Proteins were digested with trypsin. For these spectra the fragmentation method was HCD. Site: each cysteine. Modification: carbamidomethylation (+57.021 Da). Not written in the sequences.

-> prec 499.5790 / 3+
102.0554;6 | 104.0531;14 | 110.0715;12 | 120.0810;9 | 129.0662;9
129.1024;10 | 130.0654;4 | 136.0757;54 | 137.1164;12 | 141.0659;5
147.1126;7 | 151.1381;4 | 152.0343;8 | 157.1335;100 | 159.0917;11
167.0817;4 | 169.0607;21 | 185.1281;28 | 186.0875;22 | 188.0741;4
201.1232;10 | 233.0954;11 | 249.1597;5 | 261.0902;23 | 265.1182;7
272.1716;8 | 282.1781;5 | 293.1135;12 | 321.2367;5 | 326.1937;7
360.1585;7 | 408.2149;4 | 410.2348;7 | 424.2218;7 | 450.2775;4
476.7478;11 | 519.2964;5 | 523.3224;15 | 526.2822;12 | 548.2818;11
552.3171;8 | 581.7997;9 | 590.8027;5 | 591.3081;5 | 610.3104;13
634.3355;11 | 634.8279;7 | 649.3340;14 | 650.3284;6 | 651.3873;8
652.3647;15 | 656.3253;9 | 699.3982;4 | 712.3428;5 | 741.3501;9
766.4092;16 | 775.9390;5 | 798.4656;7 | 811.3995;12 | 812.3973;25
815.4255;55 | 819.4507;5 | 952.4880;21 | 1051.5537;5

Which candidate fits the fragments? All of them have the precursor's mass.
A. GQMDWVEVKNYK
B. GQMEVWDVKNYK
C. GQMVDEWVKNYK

Answer: B (GQMEVWDVKNYK).

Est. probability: 99%
Marked peaks:
- 102.0554: E immonium
- 104.0531: M immonium
- 129.1024: y1-H2O
- 136.0757: Y immonium
- 147.1126: y1
- 159.0917: W immonium
- 169.0607: b2-NH3
- 186.0875: b2
- 326.1937: y5(2+)
- 360.1585: int(MEV)
- 424.2218: y3
- 476.7478: y7(2+)
- 526.2822: y8(2+)
- 552.3171: y4
- 581.7997: y9-H2O(2+)
- 590.8027: y9(2+)
- 591.3081: y9(2+)+i
- 651.3873: y5
- 656.3253: y10(2+)
- 766.4092: y6
- 952.4880: y7
- 1051.5537: y8